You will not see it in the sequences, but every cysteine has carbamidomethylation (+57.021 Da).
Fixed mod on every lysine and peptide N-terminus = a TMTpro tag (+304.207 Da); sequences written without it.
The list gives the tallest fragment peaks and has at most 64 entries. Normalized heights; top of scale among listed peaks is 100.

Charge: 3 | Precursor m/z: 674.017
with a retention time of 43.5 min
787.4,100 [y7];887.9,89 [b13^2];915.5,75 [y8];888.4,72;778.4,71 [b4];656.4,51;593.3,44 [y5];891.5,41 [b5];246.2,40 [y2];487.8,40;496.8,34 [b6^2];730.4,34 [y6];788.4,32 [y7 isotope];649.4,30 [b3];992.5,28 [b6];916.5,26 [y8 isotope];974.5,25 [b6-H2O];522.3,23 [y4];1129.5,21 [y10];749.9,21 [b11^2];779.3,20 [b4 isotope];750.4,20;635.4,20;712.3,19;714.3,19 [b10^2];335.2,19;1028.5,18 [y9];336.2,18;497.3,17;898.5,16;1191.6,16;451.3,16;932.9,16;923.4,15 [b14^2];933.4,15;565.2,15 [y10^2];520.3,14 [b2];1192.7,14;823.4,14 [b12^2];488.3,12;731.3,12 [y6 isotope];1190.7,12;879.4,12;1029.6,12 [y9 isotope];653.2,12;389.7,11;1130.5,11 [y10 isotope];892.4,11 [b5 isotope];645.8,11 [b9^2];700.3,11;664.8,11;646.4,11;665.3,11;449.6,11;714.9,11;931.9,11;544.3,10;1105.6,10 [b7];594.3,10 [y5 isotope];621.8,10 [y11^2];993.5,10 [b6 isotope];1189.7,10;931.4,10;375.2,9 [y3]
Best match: SQEEITLQGHAFEAR
Estimated confidence: confident
Next best: none found
Molecular formula: C81[13C]7H139N23[15N]2O29; Theoretical neutral mass: 2019.0346 Da; Bonds covered: 13 of 14; Taxon: Homo sapiens; Measured neutral mass: 2019.029 Da; Cleavage: one end was not made by the enzyme; Order not shown by the fragments: S1-Q2

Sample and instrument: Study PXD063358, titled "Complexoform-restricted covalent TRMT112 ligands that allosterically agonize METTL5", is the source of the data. Origin (species): Homo sapiens. The sample: strain: Ramos; material: cells; extract: streptavidin enrichment of probe-labelled proteins (protein-directed ABPP); method: TMT multiplex, MS3, Orbitrap; multiplexed conditions: DMSO or competitors FWG-1A, FWG-1B, FWG-2A, FWG-2B (50 µM, 3 h) followed by alkyne probes FWG-3A, FWG-3B, FWG-4A, FWG-4B (10 µM, 1 h); fraction: 05. Peptides were produced with trypsin as the protease. Ion dissociation was performed by CID. Fragments were measured at unit resolution, so match them within 0.5 m/z.